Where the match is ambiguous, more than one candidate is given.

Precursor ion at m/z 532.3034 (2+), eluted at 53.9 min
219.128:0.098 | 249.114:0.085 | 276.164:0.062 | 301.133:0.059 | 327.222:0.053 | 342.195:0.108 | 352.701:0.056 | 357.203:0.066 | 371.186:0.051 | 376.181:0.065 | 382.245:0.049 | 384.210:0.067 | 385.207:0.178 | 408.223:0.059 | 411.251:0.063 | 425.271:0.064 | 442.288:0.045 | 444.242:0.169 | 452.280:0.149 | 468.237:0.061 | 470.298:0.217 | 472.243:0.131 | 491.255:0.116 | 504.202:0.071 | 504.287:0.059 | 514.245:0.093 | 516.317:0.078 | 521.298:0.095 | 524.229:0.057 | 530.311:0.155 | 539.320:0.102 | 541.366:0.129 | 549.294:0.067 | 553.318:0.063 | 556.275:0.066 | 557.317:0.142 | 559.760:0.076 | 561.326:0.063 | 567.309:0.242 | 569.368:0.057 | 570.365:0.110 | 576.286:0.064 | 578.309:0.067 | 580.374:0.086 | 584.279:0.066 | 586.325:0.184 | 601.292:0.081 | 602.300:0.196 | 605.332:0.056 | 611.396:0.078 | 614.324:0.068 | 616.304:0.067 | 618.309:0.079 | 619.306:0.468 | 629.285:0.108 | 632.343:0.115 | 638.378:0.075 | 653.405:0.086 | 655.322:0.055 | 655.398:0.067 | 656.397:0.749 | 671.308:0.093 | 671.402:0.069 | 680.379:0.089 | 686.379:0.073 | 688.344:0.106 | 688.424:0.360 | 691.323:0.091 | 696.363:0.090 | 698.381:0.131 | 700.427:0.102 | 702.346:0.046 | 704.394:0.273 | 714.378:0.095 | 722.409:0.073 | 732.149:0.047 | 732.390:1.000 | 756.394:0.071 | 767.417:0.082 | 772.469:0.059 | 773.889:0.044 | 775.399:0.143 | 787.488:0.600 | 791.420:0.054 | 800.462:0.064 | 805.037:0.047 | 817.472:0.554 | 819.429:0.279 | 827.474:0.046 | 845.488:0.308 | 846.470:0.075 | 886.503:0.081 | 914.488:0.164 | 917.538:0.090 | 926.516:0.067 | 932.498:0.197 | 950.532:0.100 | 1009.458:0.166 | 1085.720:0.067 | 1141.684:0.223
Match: FEVKDLLSL - 0.99
Modifications: none
Chemical formula: C50H82N10O15
Calculated mass: 1062.5961 Da
Mass error: -3.6 ppm
Species: Homo sapiens
Measured neutral mass: 1062.592 Da
Stretches of unproven order: F1-E2
Fragment matches: y2 +SL = 219.128 | y6 = 688.424 | y7 +V = 787.488 | b3 +FEV = 376.181 | b4 +K = 504.287 | b5 +D = 619.306 | b6 +L = 732.390 | b7 +L = 845.488 | b8 +S = 932.498 | y6-NH3 = 671.402 | b5-H2O = 601.292 | b5-NH3 = 602.300 | b6-H2O = 714.378 | b7-H2O = 827.474 | b8-H2O = 914.488 | a2 = 249.114 | a6 = 704.394 | a7 = 817.472 | int. DLL = 342.195 | int. KDLL = 470.298 | int. EVKD = 472.243

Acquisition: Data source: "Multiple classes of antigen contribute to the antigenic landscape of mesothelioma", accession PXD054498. Source species: Homo sapiens. Conditions of this sample: material: pleural effusion cells; clinical group: epithelioid malignant pleural mesothelioma; extract: HLA class I peptides (W6/32 immunoprecipitation). The peptides under study were measured in the absence of a protease digestion step. Mass spectrometer used: Bruker Daltonics timsTOF series.